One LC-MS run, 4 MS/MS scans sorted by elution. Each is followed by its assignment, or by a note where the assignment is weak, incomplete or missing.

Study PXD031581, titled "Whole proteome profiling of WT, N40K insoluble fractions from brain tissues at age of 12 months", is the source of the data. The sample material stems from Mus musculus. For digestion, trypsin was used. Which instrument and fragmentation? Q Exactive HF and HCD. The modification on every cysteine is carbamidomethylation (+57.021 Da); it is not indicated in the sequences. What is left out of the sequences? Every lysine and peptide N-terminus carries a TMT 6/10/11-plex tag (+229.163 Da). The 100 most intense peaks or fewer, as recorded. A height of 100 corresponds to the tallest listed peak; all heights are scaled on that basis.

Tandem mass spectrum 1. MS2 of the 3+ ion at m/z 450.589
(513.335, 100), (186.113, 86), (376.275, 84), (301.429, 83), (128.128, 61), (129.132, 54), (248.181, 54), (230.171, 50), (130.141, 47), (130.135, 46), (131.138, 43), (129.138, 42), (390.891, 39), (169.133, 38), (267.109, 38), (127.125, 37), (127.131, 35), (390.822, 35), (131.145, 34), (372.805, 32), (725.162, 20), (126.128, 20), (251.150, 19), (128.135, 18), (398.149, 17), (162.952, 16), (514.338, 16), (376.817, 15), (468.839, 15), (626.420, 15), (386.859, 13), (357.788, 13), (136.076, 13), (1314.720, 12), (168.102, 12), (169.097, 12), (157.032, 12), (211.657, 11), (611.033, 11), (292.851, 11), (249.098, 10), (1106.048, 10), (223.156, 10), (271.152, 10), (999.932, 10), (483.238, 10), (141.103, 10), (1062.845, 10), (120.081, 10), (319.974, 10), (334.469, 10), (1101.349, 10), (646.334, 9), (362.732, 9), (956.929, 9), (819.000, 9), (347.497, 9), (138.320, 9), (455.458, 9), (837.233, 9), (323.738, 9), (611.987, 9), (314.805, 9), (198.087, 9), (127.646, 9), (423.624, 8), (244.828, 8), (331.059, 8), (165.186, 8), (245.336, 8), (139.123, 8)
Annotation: none
Peptide call: unassigned

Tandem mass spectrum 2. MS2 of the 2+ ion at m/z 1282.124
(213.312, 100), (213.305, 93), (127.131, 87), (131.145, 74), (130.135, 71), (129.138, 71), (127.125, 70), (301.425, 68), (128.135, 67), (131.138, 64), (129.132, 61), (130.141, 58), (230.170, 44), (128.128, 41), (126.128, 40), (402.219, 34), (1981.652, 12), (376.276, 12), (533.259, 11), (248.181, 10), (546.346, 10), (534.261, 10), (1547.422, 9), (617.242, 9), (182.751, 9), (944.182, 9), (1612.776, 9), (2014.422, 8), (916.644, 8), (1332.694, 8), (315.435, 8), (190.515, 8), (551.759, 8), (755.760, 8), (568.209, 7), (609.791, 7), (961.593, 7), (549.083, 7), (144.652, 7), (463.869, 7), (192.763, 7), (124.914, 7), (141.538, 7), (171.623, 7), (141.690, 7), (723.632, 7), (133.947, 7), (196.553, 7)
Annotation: none
Peptide call: no reliable match

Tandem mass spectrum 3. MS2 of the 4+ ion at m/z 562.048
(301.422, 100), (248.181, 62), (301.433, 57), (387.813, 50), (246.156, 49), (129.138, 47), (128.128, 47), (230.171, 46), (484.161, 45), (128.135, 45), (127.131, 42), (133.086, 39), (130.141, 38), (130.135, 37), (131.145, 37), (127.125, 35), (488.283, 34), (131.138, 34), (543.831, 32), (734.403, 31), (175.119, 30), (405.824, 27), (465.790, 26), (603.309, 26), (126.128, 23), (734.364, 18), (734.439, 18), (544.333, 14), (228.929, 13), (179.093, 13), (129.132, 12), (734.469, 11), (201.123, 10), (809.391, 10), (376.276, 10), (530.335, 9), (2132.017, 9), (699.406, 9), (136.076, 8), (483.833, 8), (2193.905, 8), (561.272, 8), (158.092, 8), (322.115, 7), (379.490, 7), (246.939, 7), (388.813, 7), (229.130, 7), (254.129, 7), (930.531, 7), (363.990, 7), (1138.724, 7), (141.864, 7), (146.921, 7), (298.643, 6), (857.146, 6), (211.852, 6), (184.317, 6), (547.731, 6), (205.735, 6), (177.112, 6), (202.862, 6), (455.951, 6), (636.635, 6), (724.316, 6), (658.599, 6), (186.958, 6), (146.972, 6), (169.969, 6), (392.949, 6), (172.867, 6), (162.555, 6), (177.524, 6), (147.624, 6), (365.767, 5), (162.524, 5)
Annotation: none
Peptide call: no confident match

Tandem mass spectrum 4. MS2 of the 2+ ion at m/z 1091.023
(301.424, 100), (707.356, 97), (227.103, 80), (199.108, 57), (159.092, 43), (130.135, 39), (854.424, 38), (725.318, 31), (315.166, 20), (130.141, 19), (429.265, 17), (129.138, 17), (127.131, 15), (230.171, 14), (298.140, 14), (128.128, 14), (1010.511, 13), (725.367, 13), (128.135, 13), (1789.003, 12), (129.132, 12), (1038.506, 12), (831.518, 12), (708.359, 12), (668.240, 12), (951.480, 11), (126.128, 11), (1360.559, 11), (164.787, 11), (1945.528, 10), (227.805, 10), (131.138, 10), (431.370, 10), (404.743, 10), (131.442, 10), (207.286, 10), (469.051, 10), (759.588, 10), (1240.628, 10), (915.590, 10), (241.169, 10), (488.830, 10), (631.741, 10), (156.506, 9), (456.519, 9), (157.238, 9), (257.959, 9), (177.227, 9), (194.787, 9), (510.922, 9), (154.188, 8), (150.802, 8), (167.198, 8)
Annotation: none
Peptide call: none found